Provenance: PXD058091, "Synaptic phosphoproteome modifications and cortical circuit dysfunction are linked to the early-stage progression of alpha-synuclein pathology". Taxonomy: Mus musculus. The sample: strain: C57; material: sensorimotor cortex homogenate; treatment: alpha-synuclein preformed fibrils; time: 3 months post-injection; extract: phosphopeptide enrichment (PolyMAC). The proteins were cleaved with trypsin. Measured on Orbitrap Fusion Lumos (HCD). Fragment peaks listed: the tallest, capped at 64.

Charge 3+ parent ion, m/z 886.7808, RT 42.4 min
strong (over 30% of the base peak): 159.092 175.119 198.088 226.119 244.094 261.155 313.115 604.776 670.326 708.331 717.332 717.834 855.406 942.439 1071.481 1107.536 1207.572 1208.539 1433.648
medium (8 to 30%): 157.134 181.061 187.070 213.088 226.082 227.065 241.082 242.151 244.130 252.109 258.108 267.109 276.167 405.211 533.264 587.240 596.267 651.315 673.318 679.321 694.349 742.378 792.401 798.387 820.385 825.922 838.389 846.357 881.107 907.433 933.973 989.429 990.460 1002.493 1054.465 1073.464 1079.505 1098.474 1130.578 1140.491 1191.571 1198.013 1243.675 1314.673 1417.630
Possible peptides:
1. ADLQNHLDTAQHALQDKQQELNK | high, 90%
Modifications: none | Elemental formula: C111H180N36O40 | Calculated monoisotopic mass: 2657.3158 Da | Precursor mass error: +1.8 ppm | Explained intensity: 24% | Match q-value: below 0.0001 | Organism: Mus musculus | Observed mass: 2657.321 Da | Stretches of unproven order: A1-D2, L3-H6, H12-A13, Q15-L21, N22-K23
Peak identities: b11 at 1207.572 | y2 at 261.155 | b13++ at 708.331 | y19-NH3++ at 1107.536 | y16++ at 933.973 | b8 at 907.433 | b7 at 792.401 | y10 at 1243.675 | p-NH3+++ at 881.107 | y6-NH3 at 742.378 | y2-NH3 at 244.130 | y9 at 1130.578 | b9-H2O at 990.460 | y14++ at 825.922 | b6 at 679.321 | b2 at 187.070 | b10 at 1079.505 | b15-NH3++ at 820.385